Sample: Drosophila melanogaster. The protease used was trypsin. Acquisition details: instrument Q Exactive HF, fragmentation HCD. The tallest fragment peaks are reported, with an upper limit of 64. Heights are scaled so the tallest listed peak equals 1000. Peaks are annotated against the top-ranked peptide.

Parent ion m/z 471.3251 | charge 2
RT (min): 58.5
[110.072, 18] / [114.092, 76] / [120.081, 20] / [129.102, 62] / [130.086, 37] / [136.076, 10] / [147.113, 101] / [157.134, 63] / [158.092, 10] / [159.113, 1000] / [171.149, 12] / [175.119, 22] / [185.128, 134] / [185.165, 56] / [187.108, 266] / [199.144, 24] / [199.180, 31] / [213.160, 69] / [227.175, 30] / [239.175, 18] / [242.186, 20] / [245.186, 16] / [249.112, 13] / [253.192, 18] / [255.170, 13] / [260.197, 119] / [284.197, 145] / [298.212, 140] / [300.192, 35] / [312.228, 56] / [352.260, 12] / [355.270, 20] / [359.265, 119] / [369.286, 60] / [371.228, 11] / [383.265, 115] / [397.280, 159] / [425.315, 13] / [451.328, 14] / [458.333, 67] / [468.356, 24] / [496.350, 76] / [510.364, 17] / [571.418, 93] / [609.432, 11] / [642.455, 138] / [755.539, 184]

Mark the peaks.
147.113 = y1+, 260.197 = y2+, 359.265 = y3+, 458.333 = y4+, 571.418 = y5+, 642.455 = y6+, 755.539 = y7+, 187.108 = b2+, 300.192 = b3+, 371.228 = b4+, 129.102 = y1-H2O+, 130.086 = y1-NH3+, 242.186 = y2-H2O+, 159.113 = a2+, 157.134 = internal LA-CO, 171.149 = internal VV-CO, 185.128 = internal LA, 185.165 = internal VL-CO, 199.144 = internal VV, 213.160 = internal VL, 284.197 = internal VLA, 298.212 = internal LAL, 312.228 = internal LVV, 383.265 = internal ALVV, 397.280 = internal VLAL, 425.315 = internal LVVL

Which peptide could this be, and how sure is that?
1. SVLALVVLK, 99%